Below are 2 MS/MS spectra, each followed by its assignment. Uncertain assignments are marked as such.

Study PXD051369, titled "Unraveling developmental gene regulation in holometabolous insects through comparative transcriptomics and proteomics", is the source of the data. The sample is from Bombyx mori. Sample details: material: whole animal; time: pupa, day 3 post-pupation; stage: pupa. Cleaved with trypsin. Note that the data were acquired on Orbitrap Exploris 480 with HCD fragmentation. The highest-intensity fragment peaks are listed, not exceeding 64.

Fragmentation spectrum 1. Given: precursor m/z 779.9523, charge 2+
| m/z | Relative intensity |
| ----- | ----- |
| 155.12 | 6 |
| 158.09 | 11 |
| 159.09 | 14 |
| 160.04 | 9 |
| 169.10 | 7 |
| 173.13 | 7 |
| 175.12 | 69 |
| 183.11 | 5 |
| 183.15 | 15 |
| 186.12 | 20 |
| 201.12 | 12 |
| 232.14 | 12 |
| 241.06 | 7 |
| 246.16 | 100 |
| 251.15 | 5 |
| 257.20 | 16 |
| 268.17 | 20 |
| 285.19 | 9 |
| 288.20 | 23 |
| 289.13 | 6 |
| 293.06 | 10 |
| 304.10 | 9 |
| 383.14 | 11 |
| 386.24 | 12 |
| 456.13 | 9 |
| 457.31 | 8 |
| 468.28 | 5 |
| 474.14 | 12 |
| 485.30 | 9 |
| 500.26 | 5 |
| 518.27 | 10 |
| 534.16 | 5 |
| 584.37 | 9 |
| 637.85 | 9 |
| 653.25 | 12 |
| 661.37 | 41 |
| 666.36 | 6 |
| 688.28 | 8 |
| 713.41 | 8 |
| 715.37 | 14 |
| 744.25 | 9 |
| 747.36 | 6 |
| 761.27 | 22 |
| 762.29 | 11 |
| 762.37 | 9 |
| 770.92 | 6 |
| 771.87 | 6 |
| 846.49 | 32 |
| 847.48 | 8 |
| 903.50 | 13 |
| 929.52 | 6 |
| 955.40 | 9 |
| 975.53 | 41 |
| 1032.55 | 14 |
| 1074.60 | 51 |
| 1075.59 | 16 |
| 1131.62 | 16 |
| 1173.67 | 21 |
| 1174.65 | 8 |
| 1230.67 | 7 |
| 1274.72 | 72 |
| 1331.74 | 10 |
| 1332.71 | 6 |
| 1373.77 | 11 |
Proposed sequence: K(+57.02)VTVVEGKPFELR
Reliability: 70%
Competing matches: (+57.02)-KVTVVEGKPFELR, probability 15%
Same sequence; the site is what is uncertain.
Fragment matches under the best match: 158.09 -> y1-NH3 | 173.13 -> internal VT-CO | 175.12 -> y1 | 183.11 -> internal VT-H2O | 186.12 -> internal GK | 201.12 -> internal VT | 257.20 -> a2 | 268.17 -> b2-NH3 | 285.19 -> b2 | 288.20 -> y2 | 386.24 -> b3 | 468.28 -> b4-NH3 | 485.30 -> b4 | 584.37 -> b5 | 637.85 -> y11++ | 661.37 -> y5 | 713.41 -> b6 | 846.49 -> y7 | 975.53 -> y8 | 1074.60 -> y9 | 1173.67 -> y10 | 1274.72 -> y11 | 1373.77 -> y12

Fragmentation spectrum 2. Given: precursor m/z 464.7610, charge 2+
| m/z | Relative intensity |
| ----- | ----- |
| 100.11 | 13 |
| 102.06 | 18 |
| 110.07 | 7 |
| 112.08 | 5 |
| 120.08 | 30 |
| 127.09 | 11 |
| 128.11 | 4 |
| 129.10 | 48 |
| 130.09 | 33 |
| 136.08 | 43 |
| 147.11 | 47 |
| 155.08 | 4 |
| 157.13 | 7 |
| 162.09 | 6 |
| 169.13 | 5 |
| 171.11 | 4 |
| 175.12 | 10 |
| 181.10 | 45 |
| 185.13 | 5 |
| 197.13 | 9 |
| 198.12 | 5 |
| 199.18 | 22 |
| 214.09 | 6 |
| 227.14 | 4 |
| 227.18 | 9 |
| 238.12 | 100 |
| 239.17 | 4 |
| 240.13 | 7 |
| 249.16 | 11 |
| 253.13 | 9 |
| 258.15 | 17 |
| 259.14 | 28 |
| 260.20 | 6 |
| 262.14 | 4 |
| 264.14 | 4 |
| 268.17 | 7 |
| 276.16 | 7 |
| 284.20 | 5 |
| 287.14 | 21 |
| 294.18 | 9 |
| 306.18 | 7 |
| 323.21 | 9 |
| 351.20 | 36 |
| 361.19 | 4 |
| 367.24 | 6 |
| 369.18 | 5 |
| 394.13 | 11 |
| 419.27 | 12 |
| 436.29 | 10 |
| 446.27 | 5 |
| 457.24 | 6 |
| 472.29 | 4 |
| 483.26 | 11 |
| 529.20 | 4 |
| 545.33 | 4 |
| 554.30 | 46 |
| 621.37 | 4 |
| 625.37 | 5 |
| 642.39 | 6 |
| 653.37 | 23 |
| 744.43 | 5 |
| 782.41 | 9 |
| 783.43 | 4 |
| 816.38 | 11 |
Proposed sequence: GQTPK(+42.01)VEK
Reliability: 35%
Competing matches: (+42.01)-GQTPKVEK, probability 25%; PVPYPVEK, probability 15%; something unlisted, probability 25%
Fragment matches under the best match: 102.06 -> imm E | 129.10 -> y1-H2O | 130.09 -> y1-NH3 | 147.11 -> y1 | 258.15 -> y2-H2O | 259.14 -> a3 | 276.16 -> y2 | 287.14 -> b3 | 367.24 -> internal PK(+42.01)V | 545.33 -> y4 | 554.30 -> b5 | 625.37 -> y5-NH3 | 642.39 -> y5 | 653.37 -> b6 | 782.41 -> b7